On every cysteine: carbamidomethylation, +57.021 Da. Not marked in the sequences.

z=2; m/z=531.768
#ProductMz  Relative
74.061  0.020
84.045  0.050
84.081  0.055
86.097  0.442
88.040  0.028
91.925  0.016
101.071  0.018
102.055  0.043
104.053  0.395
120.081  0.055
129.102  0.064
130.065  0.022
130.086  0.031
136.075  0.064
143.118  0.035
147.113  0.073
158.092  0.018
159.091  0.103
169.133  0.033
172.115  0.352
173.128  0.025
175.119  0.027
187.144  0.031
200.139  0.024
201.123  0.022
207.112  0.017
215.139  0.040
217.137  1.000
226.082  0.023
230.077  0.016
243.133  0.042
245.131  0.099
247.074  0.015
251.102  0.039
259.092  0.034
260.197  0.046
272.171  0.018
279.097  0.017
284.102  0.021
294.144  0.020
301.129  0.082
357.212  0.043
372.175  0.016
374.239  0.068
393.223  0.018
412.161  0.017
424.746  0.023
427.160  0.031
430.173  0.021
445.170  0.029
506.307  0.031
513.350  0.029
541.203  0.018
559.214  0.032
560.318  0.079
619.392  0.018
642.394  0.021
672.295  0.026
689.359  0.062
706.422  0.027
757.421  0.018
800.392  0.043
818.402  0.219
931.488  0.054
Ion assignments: imm(E-H2O) 84.05 | imm(K-NH3) 84.08 | imm(L/I) 86.10 | imm(E) 102.06 | imm(M) 104.05 | y1-H2O+ 129.10 | y1-NH3+ 130.09 | y1+ 147.11 | imm(W) 159.09 | IE-CO internal 215.14 | a2+ 217.14 | IE internal 243.13 | b2+ 245.13 | EE internal 259.09 | y2+ 260.20 | WN internal 301.13 | y3-NH3+ 357.21 | IEE internal 372.18 | y3+ 374.24 | EWN-H2O internal 412.16 | EWN internal 430.17 | EEWN internal 559.21 | y4+ 560.32 | y5+ 689.36 | y6-H2O+ 800.39 | y6+ 818.40 | y7+ 931.49
Rank 1: MIEEWNLK - 99%
Molecular formula: C48H75N11O14S; Calculated monoisotopic mass: 1061.5216 Da; Intensity explained: 72%; Source protein: Glycine--tRNA ligase (glyQS, A3DF15); Taxon: Acetivibrio thermocellus; Observed mass: 1061.521 Da
Likely interfering peptide: DNQSIIFAR, 2+, precursor 532.28. Ions: y1+ 175.12 | b2+ 230.08 | y3+ 393.22 | b4+ 445.17 | y4+ 506.31 | y5+ 619.39 | y6+ 706.42

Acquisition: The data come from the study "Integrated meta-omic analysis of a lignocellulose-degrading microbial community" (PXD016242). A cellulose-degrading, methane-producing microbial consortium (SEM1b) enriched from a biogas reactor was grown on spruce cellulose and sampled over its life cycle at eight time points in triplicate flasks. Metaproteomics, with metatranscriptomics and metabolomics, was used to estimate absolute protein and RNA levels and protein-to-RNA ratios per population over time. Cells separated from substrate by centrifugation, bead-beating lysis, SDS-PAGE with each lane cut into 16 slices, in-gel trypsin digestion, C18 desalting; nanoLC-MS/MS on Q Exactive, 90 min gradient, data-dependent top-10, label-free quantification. Experimental condition: organism: SEM1b microbial consortium (Ruminiclostridium thermocellum, Coprothermobacter proteolyticus, Methanothermobacter thermautotrophicus and others); material: cells from culture; medium: spruce cellulose medium; time: 18 h. Peptides were generated by digestion with trypsin. Instrument and fragmentation method: Q Exactive, HCD.